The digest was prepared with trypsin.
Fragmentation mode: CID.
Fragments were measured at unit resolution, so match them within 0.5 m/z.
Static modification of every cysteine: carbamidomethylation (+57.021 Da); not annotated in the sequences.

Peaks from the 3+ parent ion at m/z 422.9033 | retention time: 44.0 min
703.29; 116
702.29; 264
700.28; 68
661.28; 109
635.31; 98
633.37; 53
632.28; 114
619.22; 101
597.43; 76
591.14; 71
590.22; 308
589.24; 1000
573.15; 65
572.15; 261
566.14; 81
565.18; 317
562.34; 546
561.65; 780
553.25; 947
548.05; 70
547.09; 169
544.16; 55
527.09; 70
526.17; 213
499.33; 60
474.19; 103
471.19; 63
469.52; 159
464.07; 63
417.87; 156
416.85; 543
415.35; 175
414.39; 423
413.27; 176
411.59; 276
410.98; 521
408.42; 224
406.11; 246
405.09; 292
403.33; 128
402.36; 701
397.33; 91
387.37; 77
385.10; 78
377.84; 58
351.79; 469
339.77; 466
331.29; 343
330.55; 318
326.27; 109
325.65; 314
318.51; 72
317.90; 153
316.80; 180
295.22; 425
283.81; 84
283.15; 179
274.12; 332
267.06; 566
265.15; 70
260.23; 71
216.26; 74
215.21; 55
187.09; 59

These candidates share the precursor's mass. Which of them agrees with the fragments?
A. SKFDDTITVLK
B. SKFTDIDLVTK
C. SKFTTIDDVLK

C, SKFTTIDDVLK.

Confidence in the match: very strong, 99%
Explained peaks:
y2 260.23
b5++ 283.15
y5++ 295.22
b6++ 339.77
y6++ 351.79
b7++ 397.33
y7++ 402.36
p-H2O+++ 416.85
b4 464.07
y4 474.19
y9++ 526.17
b5 565.18
b5 isotope 566.14
y5 589.24
y6 702.29
y6 isotope 703.29